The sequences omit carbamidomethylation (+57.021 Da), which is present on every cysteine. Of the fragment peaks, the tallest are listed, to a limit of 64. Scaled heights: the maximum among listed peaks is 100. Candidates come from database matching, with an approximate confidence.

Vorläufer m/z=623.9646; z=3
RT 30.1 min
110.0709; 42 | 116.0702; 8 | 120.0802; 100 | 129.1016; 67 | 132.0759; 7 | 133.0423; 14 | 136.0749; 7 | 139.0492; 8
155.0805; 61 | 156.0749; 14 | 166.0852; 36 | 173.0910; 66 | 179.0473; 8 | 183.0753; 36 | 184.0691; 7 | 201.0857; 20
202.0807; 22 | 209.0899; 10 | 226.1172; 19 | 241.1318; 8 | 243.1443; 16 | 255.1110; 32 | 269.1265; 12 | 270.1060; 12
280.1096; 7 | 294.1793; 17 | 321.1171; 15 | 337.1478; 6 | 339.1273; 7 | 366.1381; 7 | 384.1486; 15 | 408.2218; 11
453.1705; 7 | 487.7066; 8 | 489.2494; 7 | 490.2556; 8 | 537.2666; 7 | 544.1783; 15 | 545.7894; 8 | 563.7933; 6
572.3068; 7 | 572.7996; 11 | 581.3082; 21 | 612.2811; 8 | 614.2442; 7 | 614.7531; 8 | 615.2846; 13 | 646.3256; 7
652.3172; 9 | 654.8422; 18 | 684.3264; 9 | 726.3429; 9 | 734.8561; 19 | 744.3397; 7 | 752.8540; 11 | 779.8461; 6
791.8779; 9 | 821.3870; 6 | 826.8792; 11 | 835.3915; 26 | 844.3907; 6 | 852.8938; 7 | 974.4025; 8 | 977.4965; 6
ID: EASNCFAIRHFENKF
Confidence: 99%
Close rivals: n/a
Modifications: only the fixed ones
Molecular formula: C83H120N24O24S
Monoisotopic mass: 1868.8628 Da
Matched intensity: 61%
Bond coverage: 13 of 14
From protein: Integral membrane protein 2B (ITM2B, Q9Y287)
Position in protein: 244-258
Taxon: Homo sapiens
Ion assignments:
110.0709; 42 = H immonium | 116.0702; 8 = ? | 120.0802; 100 = F immonium | 129.1016; 67 = ? | 132.0759; 7 = ? | 133.0423; 14 = C(cam) immonium | 136.0749; 7 = ? | 139.0492; 8 = ?
155.0805; 61 = ? | 156.0749; 14 = ? | 166.0852; 36 = y1 | 173.0910; 66 = a2 | 179.0473; 8 = ? | 183.0753; 36 = b2-H2O | 184.0691; 7 = int. SN-H2O | 201.0857; 20 = b2
202.0807; 22 = int. SN | 209.0899; 10 = ? | 226.1172; 19 = ? | 241.1318; 8 = ? | 243.1443; 16 = int. NK | 255.1110; 32 = ? | 269.1265; 12 = ? | 270.1060; 12 = b3-H2O
280.1096; 7 = ? | 294.1793; 17 = y2 | 321.1171; 15 = ? | 337.1478; 6 = ? | 339.1273; 7 = ? | 366.1381; 7 = ? | 384.1486; 15 = b4-H2O | 408.2218; 11 = y3
453.1705; 7 = ? | 487.7066; 8 = ? | 489.2494; 7 = y7++ | 490.2556; 8 = ? | 537.2666; 7 = y4 | 544.1783; 15 = b5-H2O | 545.7894; 8 = y8++ | 563.7933; 6 = ?
572.3068; 7 = y9-H2O++ | 572.7996; 11 = y9-NH3++ | 581.3082; 21 = y9++ | 612.2811; 8 = ? | 614.2442; 7 = ? | 614.7531; 8 = ? | 615.2846; 13 = ? | 646.3256; 7 = y10-NH3++
652.3172; 9 = ? | 654.8422; 18 = y10++ | 684.3264; 9 = y5 | 726.3429; 9 = y11-NH3++ | 734.8561; 19 = y11++ | 744.3397; 7 = ? | 752.8540; 11 = ? | 779.8461; 6 = b13-H2O++
791.8779; 9 = y12++ | 821.3870; 6 = y6 | 826.8792; 11 = y13-NH3++ | 835.3915; 26 = y13++ | 844.3907; 6 = ? | 852.8938; 7 = b14++ | 974.4025; 8 = ? | 977.4965; 6 = y7

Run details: The biological material was derived from Homo sapiens. The sample: material: urine; clinical group: healthy; extract: endogenous peptide fraction (ultrafiltrate); fraction: fraction 7-9; method: LC-MS/MS, Q Exactive. The experiment used HCD for fragmentation.